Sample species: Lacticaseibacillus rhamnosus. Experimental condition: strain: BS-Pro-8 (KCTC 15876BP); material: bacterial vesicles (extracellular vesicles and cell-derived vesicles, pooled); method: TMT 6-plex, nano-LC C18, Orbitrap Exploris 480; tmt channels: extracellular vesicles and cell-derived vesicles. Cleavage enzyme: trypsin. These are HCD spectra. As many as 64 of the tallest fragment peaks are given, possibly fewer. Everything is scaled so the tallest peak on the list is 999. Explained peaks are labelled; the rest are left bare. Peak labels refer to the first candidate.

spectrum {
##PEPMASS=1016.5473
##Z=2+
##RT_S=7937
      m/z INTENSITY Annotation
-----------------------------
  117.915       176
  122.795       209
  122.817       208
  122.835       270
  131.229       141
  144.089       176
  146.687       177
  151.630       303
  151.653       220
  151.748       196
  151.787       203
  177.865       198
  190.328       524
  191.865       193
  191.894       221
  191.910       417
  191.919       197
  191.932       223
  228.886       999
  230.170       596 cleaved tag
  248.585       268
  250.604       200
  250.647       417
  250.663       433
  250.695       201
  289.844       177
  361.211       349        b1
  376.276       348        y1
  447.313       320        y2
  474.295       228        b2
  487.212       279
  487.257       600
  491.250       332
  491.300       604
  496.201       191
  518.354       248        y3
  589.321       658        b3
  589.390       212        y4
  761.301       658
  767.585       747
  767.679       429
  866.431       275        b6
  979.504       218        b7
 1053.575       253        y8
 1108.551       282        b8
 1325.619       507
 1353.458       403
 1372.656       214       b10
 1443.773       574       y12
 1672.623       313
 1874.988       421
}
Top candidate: [TMT6plex]-MLDGGYLETYAAAAK[TMT6plex] (0.99)
Modifications: a TMT 6/10/11-plex tag on the N-terminus and a TMT 6/10/11-plex tag on K15
Formula: C86[13C]8H148N18[15N]2O27S
Calculated monoisotopic mass: 2031.0753 Da
Error: +2.4 ppm
Bonds covered: 11 of 14
Measured neutral mass: 2031.080 Da